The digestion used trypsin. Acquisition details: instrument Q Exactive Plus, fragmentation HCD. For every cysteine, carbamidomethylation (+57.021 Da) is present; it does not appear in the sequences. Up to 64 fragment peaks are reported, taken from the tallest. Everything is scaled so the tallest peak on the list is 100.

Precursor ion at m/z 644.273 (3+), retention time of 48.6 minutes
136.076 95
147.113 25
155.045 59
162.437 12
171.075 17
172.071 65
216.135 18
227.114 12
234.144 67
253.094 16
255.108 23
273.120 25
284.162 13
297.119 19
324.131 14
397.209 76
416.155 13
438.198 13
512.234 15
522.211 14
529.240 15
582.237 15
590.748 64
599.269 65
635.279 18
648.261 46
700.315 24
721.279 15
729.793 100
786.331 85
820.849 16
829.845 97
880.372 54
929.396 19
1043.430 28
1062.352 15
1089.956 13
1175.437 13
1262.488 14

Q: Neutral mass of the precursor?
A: Evaluating 3 × (m/z − 1.00728) gives 1929.797 Da.

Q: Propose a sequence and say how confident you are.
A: GNTSLYDHNDNTSDYSK
Probability correct: 99%

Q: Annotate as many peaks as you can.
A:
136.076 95 immonium Y
147.113 25 y1+
155.045 59 b2-NH3+
162.437 12 n/a
171.075 17 n/a
172.071 65 b2+
216.135 18 y2-H2O+
227.114 12 n/a
234.144 67 y2+
253.094 16 int. DH
255.108 23 b3-H2O+
273.120 25 b3+
284.162 13 n/a
297.119 19 n/a
324.131 14 n/a
397.209 76 y3+
416.155 13 int. YDH
438.198 13 n/a
512.234 15 y4+
522.211 14 y9++
529.240 15 int. LYDH
582.237 15 y5-NH3+
590.748 64 y10++
599.269 65 y5+
635.279 18 n/a
648.261 46 y11++
700.315 24 y6+
721.279 15 y12-NH3++
729.793 100 y12++
786.331 85 y13++
820.849 16 y14-H2O++
829.845 97 y14++
880.372 54 y15++
929.396 19 y8+
1043.430 28 y9+
1062.352 15 n/a
1089.956 13 n/a
1175.437 13 n/a
1262.488 14 n/a

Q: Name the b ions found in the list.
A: b2 and b3.

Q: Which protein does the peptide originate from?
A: Protease 7 (ompT, P58603, Escherichia coli), residues 281 to 297.

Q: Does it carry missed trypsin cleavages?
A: The peptide contains none.

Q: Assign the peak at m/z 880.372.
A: m/z 880.372 is labelled y15++, which refers to the last 15 residues (TSLYDHNDNTSDYSK), charge 2+.